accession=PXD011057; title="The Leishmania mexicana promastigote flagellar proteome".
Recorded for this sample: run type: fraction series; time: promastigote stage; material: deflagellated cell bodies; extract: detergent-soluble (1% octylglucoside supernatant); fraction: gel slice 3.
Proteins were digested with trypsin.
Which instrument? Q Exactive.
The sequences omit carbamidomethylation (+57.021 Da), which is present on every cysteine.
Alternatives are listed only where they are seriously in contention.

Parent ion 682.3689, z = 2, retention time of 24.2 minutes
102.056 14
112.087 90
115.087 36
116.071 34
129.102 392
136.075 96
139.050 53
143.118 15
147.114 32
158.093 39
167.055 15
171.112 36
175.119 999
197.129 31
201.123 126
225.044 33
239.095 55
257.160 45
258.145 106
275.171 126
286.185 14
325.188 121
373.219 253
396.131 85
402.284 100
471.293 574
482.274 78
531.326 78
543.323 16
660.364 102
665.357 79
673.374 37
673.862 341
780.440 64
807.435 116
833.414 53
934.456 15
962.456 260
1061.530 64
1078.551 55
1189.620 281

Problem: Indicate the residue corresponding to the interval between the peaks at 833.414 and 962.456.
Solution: Gap of 129.042 observed, consistent with residue mass 129.043 for glutamate (E).

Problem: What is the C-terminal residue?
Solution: R, arginine.

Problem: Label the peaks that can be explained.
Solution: 102.056 (Imm-E) | 112.087 (Imm-R-NH3) | 143.118 (a2) | 158.093 (y1-NH3) | 171.112 (b2) | 175.119 (y1) | 286.185 (y2-NH3) | 402.284 (y3) | 482.274 (y7^2+) | 531.326 (y4) | 660.364 (y5) | 673.862 (precursor-NH3^2+) | 807.435 (y6) | 833.414 (b7) | 934.456 (a8) | 962.456 (b8) | 1061.530 (b9) | 1189.620 (b10)

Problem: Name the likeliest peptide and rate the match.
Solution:
- LGTERFEEVKR (confident, 99%)

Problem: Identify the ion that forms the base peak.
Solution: m/z 175.119 is due to y1, that is, the last residue (R), charge 1+.